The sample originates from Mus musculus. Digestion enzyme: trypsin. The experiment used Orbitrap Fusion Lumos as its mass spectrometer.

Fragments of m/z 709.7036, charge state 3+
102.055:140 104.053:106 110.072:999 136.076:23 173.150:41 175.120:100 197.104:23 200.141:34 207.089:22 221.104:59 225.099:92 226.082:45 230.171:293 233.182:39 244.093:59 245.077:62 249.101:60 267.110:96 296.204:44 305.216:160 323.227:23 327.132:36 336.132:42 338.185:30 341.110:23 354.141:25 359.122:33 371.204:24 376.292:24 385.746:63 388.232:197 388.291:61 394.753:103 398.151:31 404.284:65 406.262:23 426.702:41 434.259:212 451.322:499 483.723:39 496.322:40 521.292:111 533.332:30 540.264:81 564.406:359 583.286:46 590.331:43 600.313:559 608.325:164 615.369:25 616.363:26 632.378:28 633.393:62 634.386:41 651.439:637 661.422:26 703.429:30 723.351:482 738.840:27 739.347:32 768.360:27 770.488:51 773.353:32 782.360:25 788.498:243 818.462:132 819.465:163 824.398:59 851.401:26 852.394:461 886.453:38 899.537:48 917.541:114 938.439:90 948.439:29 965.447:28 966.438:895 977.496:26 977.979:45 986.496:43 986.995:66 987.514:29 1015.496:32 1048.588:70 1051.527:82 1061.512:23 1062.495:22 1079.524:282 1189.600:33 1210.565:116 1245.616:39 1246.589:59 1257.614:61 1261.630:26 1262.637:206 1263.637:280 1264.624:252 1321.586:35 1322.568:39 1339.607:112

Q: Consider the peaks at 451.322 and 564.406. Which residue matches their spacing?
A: The observed gap, 113.084, agrees with the residue mass of leucine or isoleucine (L/I), 113.084.

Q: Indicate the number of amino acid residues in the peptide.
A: 13 residues in total.

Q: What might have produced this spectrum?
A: {"[TMTpro]-ESSDENLMEHSLK[TMTpro]": "99%"}

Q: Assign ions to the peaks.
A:
  110.07 H immonium
  966.44 b6
  651.44 y3
  451.32 y1
  723.35 b4
  852.39 b5
  564.41 y2
  1079.52 b7
  788.50 y4
  434.26 b1
  608.33 b3
  305.22 cleaved tag
  102.06 E immonium
  1210.57 b8
  917.54 y5
  1339.61 b9
  521.29 b2
  104.05 M immonium
  394.75 y4(2+)
  267.11 internal EH
  225.10 internal HS
  938.44 a6
  1051.53 a7
  1048.59 y6
  385.75 y4-H2O(2+)
  245.08 internal DE
  249.10 internal EH-H2O
  244.09 internal EN
  824.40 a5
  770.49 y4-H2O
  899.54 y5-H2O
  226.08 internal EN-H2O
  336.13 internal EHS-H2O
  1321.59 b9-H2O
  359.12 internal DEN
  773.35 b11-H2O(2+)
  739.35 b10(2+) isotope
  398.15 internal MEH
  338.19 internal HSL
  738.84 b10(2+)
  354.14 internal EHS
  782.36 b11(2+)
  1061.51 b7-H2O
  341.11 internal DEN-H2O
  406.26 a1
  197.10 internal HS-CO
  1062.50 b7-NH3
  207.09 internal HS-H2O

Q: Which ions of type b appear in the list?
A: b1, b2, b3, b4, b5, b6, b7, b8, b9, b10 and b11.